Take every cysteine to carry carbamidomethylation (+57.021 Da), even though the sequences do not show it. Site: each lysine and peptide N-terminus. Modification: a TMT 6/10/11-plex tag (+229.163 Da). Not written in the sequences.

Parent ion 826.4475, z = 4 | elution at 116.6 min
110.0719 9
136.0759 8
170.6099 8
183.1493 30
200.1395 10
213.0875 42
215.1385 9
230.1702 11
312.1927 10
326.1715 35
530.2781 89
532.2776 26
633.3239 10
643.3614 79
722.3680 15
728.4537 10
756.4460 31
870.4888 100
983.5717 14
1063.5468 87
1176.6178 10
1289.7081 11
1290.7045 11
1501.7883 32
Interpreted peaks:
110.0719 → H immonium
136.0759 → Y immonium
213.0875 → internal-PD
215.1385 → internal-IT
230.1702 → intact tag
312.1927 → internal-PIT
326.1715 → internal-PDL
530.2781 → b3
532.2776 → y10²⁺
643.3614 → b4
722.3680 → y7
728.4537 → a5
756.4460 → b5
870.4888 → b6
983.5717 → b7
1063.5468 → y10
1289.7081 → y12
1290.7045 → y12 isotope
1501.7883 → y14
Call: NADIINIVSGPITYTPDLLPMIGPHQGAR
Posterior probability: 90%
Chemical formula: C145[13C]4H241N38[15N]O43S; Theoretical neutral mass: 3301.7696 Da; Precursor error: -2.6 ppm; Backbone bonds with an ion: 9 of 28; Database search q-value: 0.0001

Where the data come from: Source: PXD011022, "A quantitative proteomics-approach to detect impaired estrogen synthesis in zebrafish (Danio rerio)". The biological source of the sample is Danio rerio. The sample: material: liver; time: 21 days exposure. Protease used: trypsin. The mass spectrometer used for acquisition was Q Exactive.